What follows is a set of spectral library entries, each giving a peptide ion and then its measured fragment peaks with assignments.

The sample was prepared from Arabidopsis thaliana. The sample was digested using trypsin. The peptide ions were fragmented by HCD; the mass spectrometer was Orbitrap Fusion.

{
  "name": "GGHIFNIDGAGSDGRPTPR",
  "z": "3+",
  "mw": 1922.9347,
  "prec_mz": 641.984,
  "mass_to_charge": [110.071, 120.080, 138.066, 175.119, 195.087, 200.139, 217.071, 223.155, 224.114, 233.164, 234.098, 251.150, 252.109, 252.131, 255.145, 262.118, 272.171, 337.198, 342.200, 365.193, 375.203, 470.271, 471.743, 484.265, 512.260, 513.759, 535.769, 589.610, 593.283, 598.279, 601.267, 603.968, 604.304, 611.631, 623.315, 626.304, 630.305, 630.638, 636.313, 649.824, 666.365, 683.393, 698.336, 706.846, 712.333, 739.386, 758.367, 758.868, 771.374, 771.871, 780.378, 780.880, 785.865, 786.363, 814.909, 828.420, 828.902, 836.920, 837.421, 842.396, 925.446, 1026.511, 1053.500, 1168.521],
  "intensity": [251, 43, 16, 43, 25, 32, 21, 107, 67, 16, 183, 70, 912, 18, 25, 63, 28, 131, 379, 219, 24, 115, 20, 30, 66, 23, 574, 16, 135, 20, 19, 75, 167, 23, 23, 42, 28, 49, 54, 125, 36, 118, 35, 263, 18, 34, 30, 41, 33, 60, 825, 999, 36, 43, 22, 20, 21, 314, 447, 25, 57, 19, 39, 41],
  "ion": ["immonium H", "immonium F", "", "y1", "int. GH", "", "", "int. HI-CO", "a3", "", "b3-H2O", "int. HI", "b3", "", "y2-NH3", "int. FN", "y2", "a4", "y6^2", "b4", "int. IFN", "y4", "y9^2", "a5", "b5", "", "y11^2", "", "y12^2", "", "", "y17^3", "", "", "", "b6", "", "", "precursor-NH3^3", "y13^2", "y6-NH3", "y6", "y14-NH3^2", "y14^2", "", "b7", "", "", "y15-H2O^2", "y15-NH3^2", "y15^2", "y15^2 isotope", "", "", "", "", "", "y16^2", "y16^2 isotope", "", "y9-NH3", "", "y11-NH3", ""]
}
Confidence: 99%

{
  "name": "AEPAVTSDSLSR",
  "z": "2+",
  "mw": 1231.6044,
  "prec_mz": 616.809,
  "mass_to_charge": [86.096, 102.054, 113.070, 119.973, 129.101, 129.896, 131.081, 138.000, 141.101, 143.117, 144.666, 147.111, 155.081, 162.883, 163.542, 169.096, 173.078, 173.091, 175.119, 181.625, 187.106, 201.086, 228.097, 240.131, 240.170, 244.090, 268.164, 285.343, 298.139, 302.313, 317.144, 345.213, 351.201, 369.174, 369.216, 462.266, 468.243, 484.014, 507.763, 516.768, 516.858, 571.271, 577.295, 607.801, 636.306, 664.324, 715.363, 716.329, 717.355, 747.363, 765.372, 790.419, 846.427, 864.440, 935.477, 976.528, 1032.528, 1129.873],
  "intensity": [15, 43, 12, 13, 35, 16, 24, 13, 184, 21, 15, 17, 34, 17, 13, 525, 16, 180, 32, 53, 18, 117, 24, 21, 24, 24, 269, 20, 46, 23, 27, 30, 69, 50, 49, 154, 36, 17, 106, 999, 27, 19, 91, 27, 23, 301, 22, 22, 34, 21, 873, 43, 24, 627, 354, 31, 402, 20],
  "ion": ["immonium L/I", "immonium E", "", "", "", "", "", "", "int. PA-CO", "", "", "", "", "", "", "int. PA", "", "a2", "y1", "", "", "b2", "", "", "", "", "int. PAV", "", "b3", "", "", "", "", "b4", "int. PAVT", "y4", "b5", "", "y10-H2O^2", "y10^2", "", "int. PAVTSD", "y5", "precursor-H2O^2", "", "y6", "", "", "", "y7-H2O", "y7", "", "y8-H2O", "y8", "y9", "", "y10", ""]
}
Confidence: 99%

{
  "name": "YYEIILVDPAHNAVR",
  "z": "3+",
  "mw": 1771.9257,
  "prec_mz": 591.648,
  "mass_to_charge": [110.071, 119.049, 120.081, 136.075, 136.086, 147.113, 175.119, 181.623, 185.165, 187.107, 193.097, 197.128, 199.180, 213.159, 215.102, 215.139, 225.123, 227.175, 243.134, 265.119, 293.113, 298.667, 299.139, 327.134, 328.186, 334.186, 338.207, 340.259, 345.224, 356.218, 382.712, 406.197, 428.182, 440.225, 441.272, 451.292, 456.176, 459.267, 469.301, 489.759, 519.281, 541.266, 546.302, 569.259, 579.292, 596.325, 602.843, 659.382, 659.886, 667.362, 693.370, 723.904, 724.402, 747.391, 764.414, 840.438, 862.420, 879.440, 963.520, 978.507, 984.479, 1091.591, 1204.670, 1205.676],
  "intensity": [50, 38, 19, 999, 19, 19, 69, 35, 81, 39, 20, 38, 225, 43, 26, 164, 26, 279, 207, 45, 167, 77, 863, 313, 74, 25, 65, 40, 27, 146, 416, 87, 19, 167, 21, 24, 233, 115, 47, 101, 33, 29, 143, 50, 23, 124, 121, 29, 35, 83, 19, 23, 33, 34, 982, 40, 23, 353, 27, 253, 24, 168, 47, 48],
  "ion": ["immonium H", "", "", "immonium Y", "", "", "y1", "", "int. LV-CO", "int. VD-CO", "", "", "int. II-CO", "int. LV", "int. VD", "int. EI-CO", "int. EI-H2O", "int. II", "int. EI", "int. YE-CO", "int. YE", "y5^2", "a2", "b2", "int. LVD", "y6^2", "int. EII-H2O", "int. IIL", "y3", "int. EII", "y7^2", "int. YEI", "a3", "y8^2", "int. ILVD", "", "b3", "y4", "int. EIIL", "y9^2", "int. YEII", "a4", "y10^2", "b4", "", "y5", "y11^2", "y12^2", "y12^2 isotope", "y6", "", "y13^2", "y13^2 isotope", "y7-NH3", "y7", "", "y8-NH3", "y8", "", "y9", "", "y10", "y11", "y11 isotope"]
}
Confidence: 99%

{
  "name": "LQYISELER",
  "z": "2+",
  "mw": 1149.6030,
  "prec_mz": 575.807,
  "mass_to_charge": [86.096, 120.080, 129.102, 131.117, 136.075, 147.113, 155.081, 159.091, 169.133, 175.118, 181.631, 183.149, 185.165, 186.124, 197.128, 204.134, 208.096, 211.143, 214.154, 215.138, 224.102, 225.123, 242.113, 242.149, 249.159, 279.146, 292.201, 297.156, 304.161, 310.212, 335.175, 345.159, 354.176, 355.142, 372.698, 373.154, 395.140, 404.196, 405.213, 412.165, 417.246, 421.224, 421.290, 422.207, 430.175, 448.186, 479.228, 510.262, 540.916, 546.289, 558.270, 633.320, 657.361, 744.388, 746.403, 824.420, 841.258, 841.440, 891.463, 909.466, 954.524, 1020.492, 1037.526, 1051.580],
  "intensity": [306, 37, 69, 200, 121, 47, 58, 35, 117, 107, 102, 93, 32, 37, 262, 142, 67, 76, 31, 28, 51, 140, 269, 415, 46, 42, 51, 145, 77, 52, 169, 146, 58, 87, 112, 129, 40, 54, 80, 50, 29, 999, 32, 138, 85, 178, 125, 104, 28, 45, 255, 355, 49, 305, 345, 35, 29, 674, 37, 895, 133, 83, 49, 29],
  "ion": ["immonium L/I", "", "", "", "immonium Y", "", "", "", "", "y1", "", "", "", "", "", "", "", "", "a2", "", "", "b2-NH3", "", "b2", "", "", "", "", "y2", "", "", "", "", "", "", "", "", "", "b3", "", "y3", "", "", "", "", "", "", "y8-H2O^2", "", "y4", "", "y5", "", "", "y6", "", "", "", "y7-H2O", "y7", "", "y8-NH3", "y8", ""]
}
Confidence: 99%

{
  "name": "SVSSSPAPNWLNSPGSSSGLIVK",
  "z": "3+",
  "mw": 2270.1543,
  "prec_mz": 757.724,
  "mass_to_charge": [129.102, 130.065, 147.113, 157.061, 159.092, 159.113, 187.108, 201.123, 211.108, 212.103, 228.134, 244.093, 246.181, 256.129, 274.140, 315.203, 325.150, 343.162, 359.266, 380.193, 394.172, 398.183, 412.183, 430.193, 472.774, 473.276, 511.265, 516.794, 529.370, 558.290, 566.274, 580.277, 586.284, 598.289, 616.292, 616.403, 625.308, 679.351, 699.366, 703.434, 712.341, 766.341, 790.466, 798.433, 799.419, 819.934, 820.431, 827.381, 828.401, 828.941, 830.397, 847.487, 865.404, 880.432, 913.484, 944.540, 1013.479, 1031.570, 1127.593, 1128.594, 1145.614, 1146.615, 1258.689, 1259.697],
  "intensity": [109, 86, 156, 99, 322, 999, 536, 90, 69, 285, 75, 130, 198, 133, 191, 81, 79, 114, 98, 83, 70, 318, 155, 190, 427, 437, 118, 80, 86, 100, 119, 95, 181, 69, 76, 86, 112, 71, 168, 116, 128, 110, 124, 104, 69, 102, 163, 134, 119, 180, 73, 277, 82, 102, 85, 878, 77, 243, 72, 133, 340, 417, 68, 123],
  "ion": ["y1-H2O", "", "y1", "", "immonium W", "a2", "b2", "", "", "int. PN", "int. LN", "", "y2", "b3-H2O", "b3", "", "", "b4-H2O", "y3", "int. PAPN", "", "int. PNW", "", "b5-H2O", "y10^2", "y10^2 isotope", "int. PNWL", "", "y5", "", "int. PAPNW", "", "", "", "b7", "y6", "int. PNWLN", "int. PAPNWL", "", "y7", "int. PNWLNS", "", "y8", "", "", "y16-NH3^2", "y16-NH3^2 isotope", "b9", "", "", "", "y9", "", "", "", "y10", "", "y11", "y12-H2O", "y12-NH3", "y12", "y12 isotope", "y13", ""]
}
Confidence: 99%

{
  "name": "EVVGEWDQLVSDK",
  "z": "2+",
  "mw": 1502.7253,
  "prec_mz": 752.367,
  "mass_to_charge": [101.162, 102.055, 102.266, 110.071, 115.469, 120.080, 120.944, 121.880, 129.102, 130.086, 139.190, 147.113, 150.953, 157.096, 159.092, 181.617, 181.637, 183.113, 187.071, 201.123, 211.108, 229.118, 230.956, 242.151, 251.102, 262.141, 286.141, 310.178, 323.588, 349.172, 367.198, 430.173, 448.242, 451.782, 539.244, 540.249, 543.260, 561.331, 652.643, 653.340, 672.363, 689.382, 714.129, 729.326, 743.368, 800.391, 804.411, 828.389, 990.492, 991.483, 1119.544, 1176.556, 1275.627, 1397.447],
  "intensity": [37, 113, 29, 109, 37, 55, 47, 32, 125, 101, 49, 175, 50, 100, 104, 133, 187, 303, 183, 999, 216, 788, 54, 69, 99, 66, 245, 176, 61, 626, 85, 83, 297, 75, 64, 79, 67, 123, 65, 76, 84, 141, 57, 81, 62, 61, 384, 163, 663, 104, 292, 992, 321, 63],
  "ion": ["", "a1", "", "", "", "", "", "", "y1-H2O", "y1-NH3", "", "y1", "", "int. VG", "immonium W", "", "", "", "int. GE", "a2", "b2-H2O", "b2", "", "int. QL", "", "y2", "int. VGE", "b3-H2O", "", "y3", "b4-H2O", "int. WDQ", "y4", "", "", "", "int. WDQL", "y5", "", "", "y6-NH3", "y6", "", "", "precursor-H2O^2", "", "y7", "", "y8", "", "y9", "y10", "y11", ""]
}
Confidence: 99%